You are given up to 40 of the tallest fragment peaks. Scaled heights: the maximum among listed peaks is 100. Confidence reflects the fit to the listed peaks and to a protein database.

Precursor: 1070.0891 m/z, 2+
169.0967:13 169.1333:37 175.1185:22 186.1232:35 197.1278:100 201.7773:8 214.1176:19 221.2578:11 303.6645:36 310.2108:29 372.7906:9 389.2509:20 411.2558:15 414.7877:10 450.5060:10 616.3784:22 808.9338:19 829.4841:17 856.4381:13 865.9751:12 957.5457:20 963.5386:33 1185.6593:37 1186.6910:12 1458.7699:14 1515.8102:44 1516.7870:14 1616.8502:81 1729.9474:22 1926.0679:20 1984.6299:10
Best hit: NVPVITGSK(+58.01)DLQNVNITLR, probability 70%
Measured neutral mass: 2138.164 Da
What each peak is:
169.1333,int. VP-CO
175.1185,y1+
186.1232,a2+
197.1278,int. VP
214.1176,b2+
310.2108,int. PVI
389.2509,y3+
616.3784,y5+
808.9338,y14++
829.4841,y7+
957.5457,y8+
963.5386,y17++
1185.6593,y10+
1515.8102,y13+
1616.8502,y14+
1729.9474,y15+
1926.0679,y17+

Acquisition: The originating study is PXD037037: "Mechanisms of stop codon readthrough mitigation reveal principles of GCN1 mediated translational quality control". The study covers Caenorhabditis elegans and Homo sapiens. Proteins were subjected to digestion with trypsin. Fragmentation was carried out by HCD, with Q Exactive HF as the instrument.